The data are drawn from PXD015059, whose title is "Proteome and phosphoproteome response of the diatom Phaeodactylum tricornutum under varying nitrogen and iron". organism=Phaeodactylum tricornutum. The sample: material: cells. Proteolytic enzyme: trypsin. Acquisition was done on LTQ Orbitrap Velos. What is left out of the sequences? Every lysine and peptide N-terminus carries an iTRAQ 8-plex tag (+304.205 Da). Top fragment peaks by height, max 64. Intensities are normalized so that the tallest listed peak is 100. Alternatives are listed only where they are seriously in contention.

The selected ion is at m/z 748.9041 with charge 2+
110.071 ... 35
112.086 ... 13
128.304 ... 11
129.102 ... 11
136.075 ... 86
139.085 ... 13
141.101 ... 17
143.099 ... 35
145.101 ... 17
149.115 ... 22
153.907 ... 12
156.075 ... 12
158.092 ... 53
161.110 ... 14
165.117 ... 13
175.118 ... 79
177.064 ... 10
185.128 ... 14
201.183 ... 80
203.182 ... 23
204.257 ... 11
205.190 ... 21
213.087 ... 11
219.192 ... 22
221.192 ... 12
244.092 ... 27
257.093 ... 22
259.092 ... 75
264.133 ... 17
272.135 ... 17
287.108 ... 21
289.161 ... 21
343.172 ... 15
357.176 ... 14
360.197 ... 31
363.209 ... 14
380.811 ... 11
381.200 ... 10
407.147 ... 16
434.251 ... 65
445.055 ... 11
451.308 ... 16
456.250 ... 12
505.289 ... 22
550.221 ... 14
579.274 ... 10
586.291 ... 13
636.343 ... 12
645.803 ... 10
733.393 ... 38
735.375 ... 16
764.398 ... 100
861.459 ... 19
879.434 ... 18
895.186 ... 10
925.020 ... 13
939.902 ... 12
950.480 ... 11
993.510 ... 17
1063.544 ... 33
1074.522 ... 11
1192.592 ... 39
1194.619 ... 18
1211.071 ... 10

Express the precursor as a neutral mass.
The calculation (m/z − 1.00728) × 2 returns 1495.794 Da.

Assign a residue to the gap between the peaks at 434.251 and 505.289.
The gap comes to 71.038. The residue that fits is alanine (A), residue mass 71.037.

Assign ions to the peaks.
imm(R-NH3): 112.086
imm(Y): 136.075
y1-NH3: 158.092
y1: 175.118
internal AL: 185.128
internal DQ: 244.092
y3-NH3: 272.135
y3: 289.161
y4-NH3: 343.172
internal LDQ: 357.176
y4: 360.197
b1: 434.251
y5-NH3: 456.250
b2: 505.289
y6: 636.343
b4: 733.393
y7: 764.398
b5: 861.459
y8: 879.434
y10: 1063.544

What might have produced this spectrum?
  EALDQYLAGGR	0.99

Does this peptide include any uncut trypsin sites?
Missed cleavages: none.